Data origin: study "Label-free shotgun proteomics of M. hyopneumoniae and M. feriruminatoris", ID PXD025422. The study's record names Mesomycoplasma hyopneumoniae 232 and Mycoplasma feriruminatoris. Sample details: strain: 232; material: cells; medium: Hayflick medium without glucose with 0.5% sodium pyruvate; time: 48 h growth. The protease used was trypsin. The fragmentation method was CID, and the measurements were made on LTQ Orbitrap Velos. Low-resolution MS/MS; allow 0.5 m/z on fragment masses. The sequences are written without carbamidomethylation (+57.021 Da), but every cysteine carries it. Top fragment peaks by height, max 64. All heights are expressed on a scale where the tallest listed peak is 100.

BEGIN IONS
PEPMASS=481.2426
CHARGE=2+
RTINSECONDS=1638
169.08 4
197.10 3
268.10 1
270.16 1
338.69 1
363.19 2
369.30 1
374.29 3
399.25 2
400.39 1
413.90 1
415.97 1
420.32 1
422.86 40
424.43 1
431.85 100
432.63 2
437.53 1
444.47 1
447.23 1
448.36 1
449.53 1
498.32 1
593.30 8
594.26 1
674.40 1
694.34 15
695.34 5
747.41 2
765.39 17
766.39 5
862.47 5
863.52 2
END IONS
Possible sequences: {"VPATETMGR": "confident"}
Modifications: none | Calculated monoisotopic mass: 960.4699 Da | Matched intensity: 90% | Bonds covered: 6 of 8 | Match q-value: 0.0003 | From protein: Peptide chain release factor 1 (prfA, Q601F9) | Protein positions: 190-198 | Order taken from the database: M7-R9
Fragment assignments: 169.08 a2, 197.10 b2, 363.19 y3, 374.29 y7-H2O++, 422.86 y8-H2O++, 431.85 y8++, 498.32 b5, 593.30 y5, 594.26 y5 M+1, 694.34 y6, 695.34 y6 M+1, 765.39 y7, 766.39 y7 M+1, 862.47 y8, 863.52 y8 M+1